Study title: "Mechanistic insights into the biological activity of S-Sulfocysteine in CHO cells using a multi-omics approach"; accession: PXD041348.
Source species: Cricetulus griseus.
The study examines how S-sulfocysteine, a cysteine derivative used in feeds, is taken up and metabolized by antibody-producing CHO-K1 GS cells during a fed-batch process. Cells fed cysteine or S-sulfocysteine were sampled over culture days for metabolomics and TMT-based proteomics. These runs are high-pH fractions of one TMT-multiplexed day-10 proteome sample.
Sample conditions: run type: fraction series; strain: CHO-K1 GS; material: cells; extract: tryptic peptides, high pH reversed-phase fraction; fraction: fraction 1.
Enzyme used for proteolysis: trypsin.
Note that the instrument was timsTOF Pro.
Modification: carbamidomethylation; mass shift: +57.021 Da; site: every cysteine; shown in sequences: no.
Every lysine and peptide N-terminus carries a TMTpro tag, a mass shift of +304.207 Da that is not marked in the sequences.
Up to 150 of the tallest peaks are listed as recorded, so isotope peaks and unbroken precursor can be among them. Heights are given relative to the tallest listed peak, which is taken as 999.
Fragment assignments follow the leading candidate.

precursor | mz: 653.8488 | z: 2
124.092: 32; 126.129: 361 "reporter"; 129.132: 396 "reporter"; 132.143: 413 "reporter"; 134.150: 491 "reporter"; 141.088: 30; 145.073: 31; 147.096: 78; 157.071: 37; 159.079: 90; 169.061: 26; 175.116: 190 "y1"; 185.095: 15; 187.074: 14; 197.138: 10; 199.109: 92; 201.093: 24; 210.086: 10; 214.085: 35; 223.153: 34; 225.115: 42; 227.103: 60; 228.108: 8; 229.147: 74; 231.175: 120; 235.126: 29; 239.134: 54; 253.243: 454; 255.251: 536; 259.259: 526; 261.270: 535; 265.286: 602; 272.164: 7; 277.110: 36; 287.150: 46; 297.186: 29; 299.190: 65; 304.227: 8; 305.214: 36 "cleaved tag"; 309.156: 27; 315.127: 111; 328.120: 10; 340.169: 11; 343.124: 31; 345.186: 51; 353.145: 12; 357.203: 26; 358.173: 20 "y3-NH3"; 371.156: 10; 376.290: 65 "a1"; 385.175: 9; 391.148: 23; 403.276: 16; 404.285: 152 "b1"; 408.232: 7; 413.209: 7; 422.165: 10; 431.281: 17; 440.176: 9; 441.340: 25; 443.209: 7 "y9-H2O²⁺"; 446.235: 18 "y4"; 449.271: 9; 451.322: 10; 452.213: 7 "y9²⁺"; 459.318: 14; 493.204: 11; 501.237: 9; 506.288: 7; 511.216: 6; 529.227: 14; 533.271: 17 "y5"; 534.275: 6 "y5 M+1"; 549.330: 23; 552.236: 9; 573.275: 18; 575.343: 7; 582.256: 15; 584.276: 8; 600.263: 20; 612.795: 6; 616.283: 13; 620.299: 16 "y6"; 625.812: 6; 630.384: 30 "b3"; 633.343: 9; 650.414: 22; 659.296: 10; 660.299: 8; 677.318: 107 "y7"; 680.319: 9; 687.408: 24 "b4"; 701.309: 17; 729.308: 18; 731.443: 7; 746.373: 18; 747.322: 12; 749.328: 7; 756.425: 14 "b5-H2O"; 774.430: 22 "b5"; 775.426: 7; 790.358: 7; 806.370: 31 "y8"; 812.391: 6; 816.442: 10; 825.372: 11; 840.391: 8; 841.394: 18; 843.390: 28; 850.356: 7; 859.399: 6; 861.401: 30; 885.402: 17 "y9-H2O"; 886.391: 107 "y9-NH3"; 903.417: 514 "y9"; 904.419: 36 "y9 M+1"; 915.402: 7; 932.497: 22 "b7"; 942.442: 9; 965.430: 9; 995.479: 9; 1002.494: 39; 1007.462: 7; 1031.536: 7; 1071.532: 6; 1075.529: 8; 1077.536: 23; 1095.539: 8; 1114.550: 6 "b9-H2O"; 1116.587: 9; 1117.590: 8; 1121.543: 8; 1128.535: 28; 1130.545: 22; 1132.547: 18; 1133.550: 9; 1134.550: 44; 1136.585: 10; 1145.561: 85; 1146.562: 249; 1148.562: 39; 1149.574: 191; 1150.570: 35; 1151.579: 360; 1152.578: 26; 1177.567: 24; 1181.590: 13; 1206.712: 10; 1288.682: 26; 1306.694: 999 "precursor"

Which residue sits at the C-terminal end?
The residue is arginine (R).

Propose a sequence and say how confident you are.
VPEGSSAAER
How sure: 0.99

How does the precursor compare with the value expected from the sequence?
Using the theoretical m/z of 653.8497, one obtains an error of -1.4 ppm.

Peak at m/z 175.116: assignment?
At m/z 175.116 the ion is y1, which denotes the last residue (R), charge 1+.